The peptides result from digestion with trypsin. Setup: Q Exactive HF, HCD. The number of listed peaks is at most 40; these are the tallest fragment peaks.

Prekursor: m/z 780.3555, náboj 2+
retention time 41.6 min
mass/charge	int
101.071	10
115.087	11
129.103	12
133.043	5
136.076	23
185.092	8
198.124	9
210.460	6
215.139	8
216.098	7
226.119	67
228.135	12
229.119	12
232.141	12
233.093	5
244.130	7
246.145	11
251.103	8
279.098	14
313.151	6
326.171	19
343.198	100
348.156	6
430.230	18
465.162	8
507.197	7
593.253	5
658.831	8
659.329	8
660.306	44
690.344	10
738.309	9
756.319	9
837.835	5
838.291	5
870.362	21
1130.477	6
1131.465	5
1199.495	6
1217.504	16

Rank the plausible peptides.
1. YDADKYNPYSPQV | 99%

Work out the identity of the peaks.
246.145,y2
343.198,y3
430.230,y4
690.344,y6
279.098,b2
465.162,b4
593.253,b5
756.319,b6
870.362,b7
1130.477,b9
1217.504,b10
228.135,y2-18
229.119,y2-17
326.171,y3-17
738.309,b6-18
1199.495,b10-18
251.103,a2
185.092,SP internal
198.124,PQ-28 internal
226.119,PQ internal
244.130,DK internal
313.151,SPQ internal
348.156,PYS internal
101.071,imm(Q)
136.076,imm(Y)

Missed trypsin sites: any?
Cleavage did not occur after K5; the total is 1.

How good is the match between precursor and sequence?
The expected m/z is 780.3543, making the error +1.6 ppm.

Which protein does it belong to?
beta-N-acetylhexosaminidase (LOC116300351, A0A6P8IF06, Actinia tenebrosa), residues 181 to 193.